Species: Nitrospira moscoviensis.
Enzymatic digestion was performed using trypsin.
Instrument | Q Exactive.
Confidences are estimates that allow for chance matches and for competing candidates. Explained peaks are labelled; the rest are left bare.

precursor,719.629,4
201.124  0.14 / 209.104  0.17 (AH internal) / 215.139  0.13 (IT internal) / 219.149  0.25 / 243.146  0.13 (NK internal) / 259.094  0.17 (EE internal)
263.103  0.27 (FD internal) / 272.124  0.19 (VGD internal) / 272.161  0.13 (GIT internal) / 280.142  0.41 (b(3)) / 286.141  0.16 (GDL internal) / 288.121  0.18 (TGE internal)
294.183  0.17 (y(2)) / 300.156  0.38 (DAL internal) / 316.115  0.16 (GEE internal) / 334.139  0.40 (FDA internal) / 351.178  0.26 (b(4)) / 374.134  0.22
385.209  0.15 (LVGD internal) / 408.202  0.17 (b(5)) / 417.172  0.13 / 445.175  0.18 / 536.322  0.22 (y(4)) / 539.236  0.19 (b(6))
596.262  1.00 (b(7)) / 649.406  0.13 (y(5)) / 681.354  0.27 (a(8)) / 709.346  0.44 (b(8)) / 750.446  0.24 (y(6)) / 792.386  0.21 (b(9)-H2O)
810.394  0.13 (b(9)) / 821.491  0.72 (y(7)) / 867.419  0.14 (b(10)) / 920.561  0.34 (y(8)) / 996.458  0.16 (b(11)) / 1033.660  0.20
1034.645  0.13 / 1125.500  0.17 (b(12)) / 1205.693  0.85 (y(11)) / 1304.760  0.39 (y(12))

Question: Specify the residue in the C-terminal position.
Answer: Residue: lysine (K).

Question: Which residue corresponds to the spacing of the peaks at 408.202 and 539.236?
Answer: For a gap of 131.034, the match is methionine (M), with residue mass 131.040.

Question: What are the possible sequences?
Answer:
1. AAHAGMGITGEEFDALVGDLVATLNKFK, probable

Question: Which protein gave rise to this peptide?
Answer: Hemoglobin-like protein HbN (Modular protein) (Modular protein) (NITMOv2_4131, A0A0K2GHS1), residues 101 to 128.

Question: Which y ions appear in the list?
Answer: y2, y4, y5, y6, y7, y8, y11 and y12.

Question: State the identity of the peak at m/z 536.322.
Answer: For m/z 536.322, the assignment is y(4): the last 4 residues (NKFK), charge 1+.

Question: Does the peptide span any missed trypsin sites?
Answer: Count: 1. Location: after K26.